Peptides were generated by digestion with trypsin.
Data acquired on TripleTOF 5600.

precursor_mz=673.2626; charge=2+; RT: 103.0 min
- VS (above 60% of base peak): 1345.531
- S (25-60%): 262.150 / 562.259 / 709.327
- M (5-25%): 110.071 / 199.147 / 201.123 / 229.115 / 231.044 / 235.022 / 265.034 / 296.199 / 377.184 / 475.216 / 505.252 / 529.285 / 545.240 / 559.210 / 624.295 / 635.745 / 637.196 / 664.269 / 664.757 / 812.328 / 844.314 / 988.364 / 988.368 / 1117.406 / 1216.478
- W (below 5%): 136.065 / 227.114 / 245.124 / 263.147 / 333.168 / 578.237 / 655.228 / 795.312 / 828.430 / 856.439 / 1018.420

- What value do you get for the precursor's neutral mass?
  Applying (m/z − 1.00728) × 2 yields 1344.511 Da.

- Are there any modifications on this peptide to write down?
  Yes, modified as follows: glutathionylation on C3.

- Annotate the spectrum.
  262.150 = y2+ +SR, 377.184 = y3+ +D, 562.259 = y5+ +GQ, 709.327 = y6+ +F, 1117.406 = y7+ +C[Glutathione], 559.210 = y7++, 229.115 = b2+ +DI, 637.196 = b3+ +C[Glutathione], 245.124 = y2-NH3+, 545.240 = y5-NH3+, 201.123 = a2+, 664.757 = parent-NH3++

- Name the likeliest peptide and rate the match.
  1) DIC[Glutathione]FGQDSR [0.90]

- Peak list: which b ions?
  b2 and b3.

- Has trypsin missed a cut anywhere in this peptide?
  Count: 0.

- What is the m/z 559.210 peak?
  The ion y7++ accounts for m/z 559.210: the last 7 residues (CFGQDSR), charge 2+.